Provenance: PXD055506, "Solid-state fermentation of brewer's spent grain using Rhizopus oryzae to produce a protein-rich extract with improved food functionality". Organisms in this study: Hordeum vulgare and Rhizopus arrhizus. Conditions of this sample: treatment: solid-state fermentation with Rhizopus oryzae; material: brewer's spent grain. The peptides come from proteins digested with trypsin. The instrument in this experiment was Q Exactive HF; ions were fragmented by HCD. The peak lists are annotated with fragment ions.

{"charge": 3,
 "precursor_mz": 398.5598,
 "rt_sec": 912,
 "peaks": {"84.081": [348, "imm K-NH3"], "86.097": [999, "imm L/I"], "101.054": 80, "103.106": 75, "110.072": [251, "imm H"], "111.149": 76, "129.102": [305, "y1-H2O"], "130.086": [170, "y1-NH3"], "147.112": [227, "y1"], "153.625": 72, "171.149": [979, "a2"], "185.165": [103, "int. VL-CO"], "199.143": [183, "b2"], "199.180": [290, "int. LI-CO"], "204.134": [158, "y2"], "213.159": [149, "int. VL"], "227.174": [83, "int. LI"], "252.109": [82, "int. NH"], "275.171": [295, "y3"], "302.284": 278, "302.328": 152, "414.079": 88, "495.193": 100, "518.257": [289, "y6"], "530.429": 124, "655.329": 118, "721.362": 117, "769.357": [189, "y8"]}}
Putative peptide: VVLINHGADAGK
Assignment confidence: 99%
Mods: none | Formula: C52H88N16O16 | Precursor neutral mass: 1192.658 Da | Residues whose order the peaks leave open: N5-H6, G7-D9